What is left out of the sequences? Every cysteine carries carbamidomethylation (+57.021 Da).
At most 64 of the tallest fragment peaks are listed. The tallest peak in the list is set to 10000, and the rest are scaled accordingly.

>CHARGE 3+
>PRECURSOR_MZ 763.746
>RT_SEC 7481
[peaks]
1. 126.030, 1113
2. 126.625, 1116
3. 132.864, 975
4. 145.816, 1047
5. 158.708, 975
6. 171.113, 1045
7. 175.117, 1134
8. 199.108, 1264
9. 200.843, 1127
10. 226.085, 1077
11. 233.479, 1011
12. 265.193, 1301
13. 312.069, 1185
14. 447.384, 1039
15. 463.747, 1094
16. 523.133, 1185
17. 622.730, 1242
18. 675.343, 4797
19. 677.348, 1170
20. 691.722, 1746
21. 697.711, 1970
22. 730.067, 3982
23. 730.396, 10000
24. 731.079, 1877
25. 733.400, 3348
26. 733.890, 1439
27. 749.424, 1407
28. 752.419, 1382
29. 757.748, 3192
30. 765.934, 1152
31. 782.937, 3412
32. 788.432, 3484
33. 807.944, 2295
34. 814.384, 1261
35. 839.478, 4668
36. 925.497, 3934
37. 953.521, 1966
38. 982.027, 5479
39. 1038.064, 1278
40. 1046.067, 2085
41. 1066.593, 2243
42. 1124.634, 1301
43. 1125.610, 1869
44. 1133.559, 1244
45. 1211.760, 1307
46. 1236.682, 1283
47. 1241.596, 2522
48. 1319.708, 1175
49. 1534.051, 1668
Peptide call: TPQGK(+100.02)LVLEVAQHLGENTVR
Confidence in the match: secure
Calculated monoisotopic mass: 2288.2125 Da
Share of listed intensity explained: 61%
Bond coverage: 13 of 19
Protein: ATP synthase subunit beta, mitochondrial (ATP2, P00830)
Species: Saccharomyces cerevisiae
Neutral mass: 2288.216 Da
Peak identities: 175.117 (y1), 675.343 (y6), 788.432 (y7), 925.497 (y8), 733.400 (y13^2), 782.937 (y14^2), 839.478 (y15^2), 953.521 (y16^2), 982.027 (y17^2), 1046.067 (y18^2), 697.711 (y18^3), 730.067 (y19^3), 199.108 (b2), 1066.593 (b9), 1236.682 (b11), 807.944 (b14^2), 171.113 (a2), 757.748 (precursor-18^3), 730.396 (y19^3+i)

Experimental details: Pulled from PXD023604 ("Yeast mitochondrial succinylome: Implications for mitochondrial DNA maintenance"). This sample is of Saccharomyces cerevisiae origin. Recorded for this sample: material: mitochondria (mitoplasts); genotype: wild type; extract: anti-succinyllysine enrichment. Enzyme used for proteolysis: trypsin. Acquisition: HCD on LTQ Orbitrap Elite.